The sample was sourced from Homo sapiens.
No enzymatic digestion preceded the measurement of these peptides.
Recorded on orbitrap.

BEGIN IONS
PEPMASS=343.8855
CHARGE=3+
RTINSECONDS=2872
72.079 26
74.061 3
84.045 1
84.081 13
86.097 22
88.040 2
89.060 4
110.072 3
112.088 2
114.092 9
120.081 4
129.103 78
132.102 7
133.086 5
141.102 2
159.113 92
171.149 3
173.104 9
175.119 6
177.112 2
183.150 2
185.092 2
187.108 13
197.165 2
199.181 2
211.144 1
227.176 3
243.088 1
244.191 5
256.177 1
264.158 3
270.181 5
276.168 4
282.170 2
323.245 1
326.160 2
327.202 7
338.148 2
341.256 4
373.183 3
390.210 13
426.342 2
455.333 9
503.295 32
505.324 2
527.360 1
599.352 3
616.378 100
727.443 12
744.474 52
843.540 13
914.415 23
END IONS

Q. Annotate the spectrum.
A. 175.119 = y_1, 276.168 = y_2, 390.210 = y_3, 503.295 = y_4, 616.378 = y_5, 744.474 = y_6, 843.540 = y_7, 187.108 = b_2, 527.360 = b_5, 373.183 = y_3-NH3, 599.352 = y_5-NH3, 727.443 = y_6-NH3, 159.113 = a_2, 199.181 = LL-CO internal, 227.176 = LL internal, 341.256 = VKL internal, 72.079 = immonium V, 74.061 = immonium T, 84.081 = immonium K-NH3, 86.097 = immonium L/I, 112.088 = immonium R-NH3

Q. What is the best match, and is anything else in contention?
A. SVVKLLNTR, 0.99

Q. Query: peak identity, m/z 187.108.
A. Ion: b_2. m/z: 187.108. Corresponds to the first 2 residues (SV), charge 1+.